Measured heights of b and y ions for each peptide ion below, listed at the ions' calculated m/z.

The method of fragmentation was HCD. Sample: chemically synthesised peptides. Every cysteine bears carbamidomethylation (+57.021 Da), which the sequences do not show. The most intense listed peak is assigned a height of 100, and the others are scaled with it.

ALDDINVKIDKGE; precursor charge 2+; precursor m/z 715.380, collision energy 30
185.128: 72.0 <b2+>; 205.082: 20.0 <y2+>; 300.155: 32.0 <b3+>; 333.177: 34.0 <y3+>; 415.182: 100.0 <b4+>; 448.204: 37.0 <y4+>; 508.293: 25.0 <y9++>; 528.266: 28.0 <b5+>; 561.288: 31.0 <y5+>; 565.806: 40.0 <y10++>;
623.320: 76.0 <y11++>; 641.854: 25.0 <b12++>; 642.309: 16.0 <b6+>; 679.862: 34.0 <y12++>; 689.383: 57.0 <y6+>; 741.378: 15.0 <b7+>; 788.451: 40.0 <y7+>; 902.494: 91.0 <y8+>; 1015.578: 26.0 <y9+>; 1097.584: 21.0 <b10+>;
1130.605: 18.0 <y10+>; 1245.632: 72.0 <y11+>

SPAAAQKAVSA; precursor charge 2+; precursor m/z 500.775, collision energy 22
177.087: 80.0 <y2+>; 185.092: 16.7 <b2+>; 256.129: 26.7 <b3+>; 276.155: 6.7 <y3+>; 327.166: 26.7 <b4+>; 363.201: 13.3 <b8++>; 398.203: 16.7 <b5+>; 408.732: 10.0 <y9++>; 412.735: 26.7 <b9++>; 456.251: 46.7 <b10++>;
457.259: 30.0 <y10++>; 475.287: 10.0 <y5+>; 526.262: 10.0 <b6+>; 603.346: 20.0 <y6+>; 654.357: 3.3 <b7+>; 674.383: 40.0 <y7+>; 725.394: 26.7 <b8+>; 745.420: 26.7 <y8+>; 816.457: 26.7 <y9+>; 824.462: 100.0 <b9+>

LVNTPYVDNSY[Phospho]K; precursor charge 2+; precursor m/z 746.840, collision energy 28
147.113: 1.0 <y1+>; 213.160: 25.0 <b2+>; 327.203: 21.0 <b3+>; 390.142: 4.0 <y2+>; 428.250: 16.0 <b4+>; 477.174: 2.0 <y3+>; 533.218: 27.0 <y8++>; 583.742: 3.0 <y9++>; 591.217: 11.0 <y4+>; 706.244: 16.0 <y5+>;
805.313: 10.0 <y6+>; 968.376: 10.0 <y7+>; 1065.429: 100.0 <y8+>; 1166.477: 15.0 <y9+>; 1280.520: 24.0 <y10+>

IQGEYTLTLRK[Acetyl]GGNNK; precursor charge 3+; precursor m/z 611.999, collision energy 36
147.113: 30.0 <y1+>; 242.150: 62.0 <b2+>; 261.156: 25.0 <y2+>; 299.171: 10.0 <b3+>; 432.220: 4.0 <y4+>; 489.242: 24.0 <y5+>; 515.294: 30.0 <y9++>; 571.836: 48.0 <y10++>; 622.359: 63.0 <y11++>; 659.347: 13.0 <y6+>;
703.891: 61.0 <y12++>; 768.412: 7.0 <y13++>; 796.923: 100.0 <y14++>; 815.448: 26.0 <y7+>; 860.952: 6.0 <y15++>; 928.532: 41.0 <y8+>; 1029.580: 81.0 <y9+>; 1142.664: 51.0 <y10+>; 1243.712: 29.0 <y11+>; 1406.775: 6.0 <y12+>

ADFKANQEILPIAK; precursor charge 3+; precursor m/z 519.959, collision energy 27
147.113: 5.0 <y1+>; 187.071: 41.0 <b2+>; 214.647: 5.0 <y4++>; 218.150: 18.0 <y2+>; 271.189: 5.0 <y5++>; 324.161: 3.0 <b6++>; 327.731: 2.0 <y6++>; 331.234: 4.0 <y3+>; 334.140: 4.0 <b3+>; 388.190: 13.0 <b7++>;
428.287: 100.0 <y4+>; 452.712: 19.0 <b8++>; 462.235: 5.0 <b4+>; 509.254: 1.0 <b9++>; 533.272: 5.0 <b5+>; 541.371: 72.0 <y5+>; 612.869: 16.0 <y11++>; 647.315: 15.0 <b6+>; 654.455: 81.0 <y6+>; 686.403: 74.0 <y12++>;
743.917: 29.0 <y13++>; 775.373: 22.0 <b7+>; 783.497: 32.0 <y7+>; 904.416: 30.0 <b8+>; 911.556: 1.0 <y8+>; 1017.500: 8.0 <b9+>; 1025.599: 3.0 <y9+>; 1096.636: 8.0 <y10+>; 1130.584: 2.0 <b10+>

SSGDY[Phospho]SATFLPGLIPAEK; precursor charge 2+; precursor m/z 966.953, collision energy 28
147.113: 1.0 <y1+>; 276.155: 5.0 <y2+>; 347.120: 4.0 <b4+>; 347.193: 3.0 <y3+>; 444.245: 100.0 <y4+>; 557.329: 13.0 <y5+>; 590.149: 7.0 <b5+>; 670.413: 1.0 <y6+>; 677.181: 3.0 <b6+>; 727.435: 3.0 <y7+>;
748.219: 4.0 <b7+>; 824.488: 84.0 <y8+>; 849.266: 4.0 <b8+>; 937.572: 25.0 <y9+>; 996.335: 6.0 <b9+>; 1084.640: 13.0 <y10+>; 1109.419: 10.0 <b10+>; 1185.688: 16.0 <y11+>; 1256.725: 8.0 <y12+>; 1343.757: 8.0 <y13+>;
1376.577: 3.0 <b13+>; 1489.661: 2.0 <b14+>

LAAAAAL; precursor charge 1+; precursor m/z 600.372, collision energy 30
132.102: 15.0 <y1+>; 185.128: 17.0 <b2+>; 203.139: 7.0 <y2+>; 256.166: 33.0 <b3+>; 274.176: 6.0 <y3+>; 327.203: 59.0 <b4+>; 345.213: 10.0 <y4+>; 398.240: 100.0 <b5+>; 416.250: 10.0 <y5+>; 469.277: 75.0 <b6+>

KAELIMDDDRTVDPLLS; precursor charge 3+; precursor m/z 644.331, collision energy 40
106.050: 23.0 <y1+>; 200.139: 19.0 <b2+>; 219.134: 51.0 <y2+>; 329.182: 21.0 <b3+>; 442.266: 37.0 <b4+>; 555.350: 38.0 <b5+>; 644.814: 13.0 <b11++>; 686.391: 8.0 <b6+>; 694.348: 11.0 <b12++>; 751.861: 100.0 <b13++>;
800.388: 21.0 <b14++>; 801.417: 5.0 <b7+>; 856.930: 10.0 <b15++>; 916.444: 7.0 <b8+>; 1502.716: 7.0 <b13+>

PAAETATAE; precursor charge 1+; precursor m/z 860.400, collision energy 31
148.060: 8.0 <y1+>; 169.097: 62.0 <b2+>; 219.098: 7.0 <y2+>; 240.134: 36.0 <b3+>; 320.145: 18.0 <y3+>; 369.177: 91.0 <b4+>; 391.182: 6.0 <y4+>; 470.225: 100.0 <b5+>; 492.230: 10.0 <y5+>; 541.262: 78.0 <b6+>;
621.273: 7.0 <y6+>; 642.309: 51.0 <b7+>; 713.346: 27.0 <b8+>

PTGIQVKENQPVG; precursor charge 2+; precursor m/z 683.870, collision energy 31
175.108: 6.0 <y2+>; 199.108: 24.0 <b2+>; 256.129: 19.0 <b3+>; 272.160: 100.0 <y3+>; 369.213: 22.0 <b4+>; 400.219: 3.0 <y4+>; 484.264: 2.0 <b9++>; 497.272: 24.0 <b5+>; 514.262: 2.0 <y5+>; 548.293: 14.0 <b10++>;
596.340: 37.0 <b6+>; 596.820: 22.0 <b11++>; 646.354: 20.0 <b12++>; 724.435: 5.0 <b7+>; 771.400: 16.0 <y7+>; 853.478: 4.0 <b8+>; 870.468: 13.0 <y8+>; 967.521: 9.0 <b9+>; 998.527: 17.0 <y9+>; 1095.579: 48.0 <b10+>;
1168.632: 16.0 <y11+>; 1269.680: 5.0 <y12+>